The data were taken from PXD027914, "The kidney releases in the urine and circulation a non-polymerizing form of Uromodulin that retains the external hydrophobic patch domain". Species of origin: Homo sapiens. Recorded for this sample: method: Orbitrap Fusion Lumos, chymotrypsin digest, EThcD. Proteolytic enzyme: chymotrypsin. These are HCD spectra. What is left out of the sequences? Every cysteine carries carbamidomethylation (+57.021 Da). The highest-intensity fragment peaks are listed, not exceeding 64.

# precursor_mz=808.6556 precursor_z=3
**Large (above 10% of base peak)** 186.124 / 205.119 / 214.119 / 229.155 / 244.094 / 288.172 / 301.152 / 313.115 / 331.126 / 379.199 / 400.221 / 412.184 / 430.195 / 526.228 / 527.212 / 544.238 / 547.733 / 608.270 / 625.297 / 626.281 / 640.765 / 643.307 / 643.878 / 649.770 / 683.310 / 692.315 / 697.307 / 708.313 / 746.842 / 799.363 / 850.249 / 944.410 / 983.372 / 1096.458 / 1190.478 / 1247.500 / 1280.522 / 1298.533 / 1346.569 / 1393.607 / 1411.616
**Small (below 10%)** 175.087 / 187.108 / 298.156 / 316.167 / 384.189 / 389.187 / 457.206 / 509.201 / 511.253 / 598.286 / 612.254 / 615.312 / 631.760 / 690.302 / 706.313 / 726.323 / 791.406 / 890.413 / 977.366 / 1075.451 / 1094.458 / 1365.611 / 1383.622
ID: NVDQRDTDMDGVGDQCDNCPL
Assignment confidence: 90%
Elemental formula: C92H146N30O41S3 | Theoretical neutral mass: 2422.9424 Da | Mass error: +1.1 ppm | Intensity explained: 17% | From protein: Thrombospondin-1 (THBS1, P07996) | Location: 818-838 | Taxon: Homo sapiens | Residues whose order the peaks leave open: N1-V2, D3-Q4, R5-D8, G13-N18, P20-L21
Ion assignments:
229.155	y2
214.119	b2
186.124	a2
1346.569	b12
1247.500	b11
1190.478	b10
301.152	a3
944.410	b8
389.187	y3
1075.451	b9
457.206	b4